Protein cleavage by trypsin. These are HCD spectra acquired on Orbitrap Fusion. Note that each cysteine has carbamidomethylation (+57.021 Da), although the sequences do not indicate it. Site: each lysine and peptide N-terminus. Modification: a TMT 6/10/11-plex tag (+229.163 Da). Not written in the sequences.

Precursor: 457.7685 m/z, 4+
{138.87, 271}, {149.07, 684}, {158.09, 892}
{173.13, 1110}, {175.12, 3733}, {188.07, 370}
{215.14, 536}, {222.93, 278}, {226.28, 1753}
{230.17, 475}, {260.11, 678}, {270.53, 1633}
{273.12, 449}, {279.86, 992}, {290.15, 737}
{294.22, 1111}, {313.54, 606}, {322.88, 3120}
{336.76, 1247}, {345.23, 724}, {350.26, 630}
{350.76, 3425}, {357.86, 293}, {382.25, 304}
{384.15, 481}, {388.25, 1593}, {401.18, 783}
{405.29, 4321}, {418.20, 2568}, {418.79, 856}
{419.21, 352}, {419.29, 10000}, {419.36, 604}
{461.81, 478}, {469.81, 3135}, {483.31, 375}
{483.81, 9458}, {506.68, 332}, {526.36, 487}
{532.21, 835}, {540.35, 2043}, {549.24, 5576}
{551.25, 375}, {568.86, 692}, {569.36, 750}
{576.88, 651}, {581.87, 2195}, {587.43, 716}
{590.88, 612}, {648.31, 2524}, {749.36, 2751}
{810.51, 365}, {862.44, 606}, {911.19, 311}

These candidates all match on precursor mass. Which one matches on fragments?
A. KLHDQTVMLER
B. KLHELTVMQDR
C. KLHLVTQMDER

(B)
b and y ions with a match: 6 for A, 16 for B and 6 for C.

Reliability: 99%
Annotation: 158.09 y1-17; 175.12 y1; 215.14 LT internal; 230.17 intact tag; 260.11 MQ internal; 273.12 y2-17; 279.86 b3^3+; 290.15 y2; 294.22 b1^2+; 322.88 b4^3+; 350.76 b2^2+; 401.18 y3-17; 418.20 y3; 419.29 b3^2+; 483.81 b4^2+; 532.21 y4-17; 540.35 b5^2+; 549.24 y4; 581.87 b6-18^2+; 587.43 b1; 590.88 b6^2+; 648.31 y5; 749.36 y6; 862.44 y7